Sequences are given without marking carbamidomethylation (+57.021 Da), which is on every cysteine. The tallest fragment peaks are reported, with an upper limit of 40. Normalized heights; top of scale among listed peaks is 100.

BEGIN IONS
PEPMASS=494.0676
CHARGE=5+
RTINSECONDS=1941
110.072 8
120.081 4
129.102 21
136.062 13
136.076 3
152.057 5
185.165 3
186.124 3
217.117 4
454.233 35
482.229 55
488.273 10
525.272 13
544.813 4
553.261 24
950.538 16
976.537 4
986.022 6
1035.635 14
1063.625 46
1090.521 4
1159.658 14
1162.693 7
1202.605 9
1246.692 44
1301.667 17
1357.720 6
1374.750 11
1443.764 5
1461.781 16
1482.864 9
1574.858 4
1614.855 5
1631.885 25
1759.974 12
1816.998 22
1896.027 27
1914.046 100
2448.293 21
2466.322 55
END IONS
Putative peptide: GRMHAPGKGLSQSALPYRRSVPT
Estimated confidence: confident
Mods: none; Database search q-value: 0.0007; Residues whose order the peaks leave open: G1-H4, P16-V21, P22-T23
What each peak is: Imm-H = 110.072 | Imm-Y = 136.076 | int GK = 186.124 | y2 = 217.117 | a4 = 454.233 | b4 = 482.229 | y8++ = 488.273 | a5 = 525.272 | y9++ = 544.813 | b5 = 553.261 | y10 = 1159.658 | b12-H2O = 1202.605 | y11 = 1246.692 | y12-NH3 = 1357.720 | y12 = 1374.750 | y13-H2O = 1443.764 | y13 = 1461.781 | y14 = 1574.858 | y15-NH3 = 1614.855 | y15 = 1631.885 | y16 = 1759.974 | y17 = 1816.998 | y18-H2O = 1896.027 | y18 = 1914.046 | precursor = 2466.322

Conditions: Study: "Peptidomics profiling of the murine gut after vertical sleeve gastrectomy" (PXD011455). Organism(s): Mus musculus. Sample details: extract: 80% acetonitrile supernatant, HLB solid phase extraction, reduced and alkylated peptides. No protease digestion was performed before the peptides were measured. The mass spectrometer used for acquisition was Q Exactive.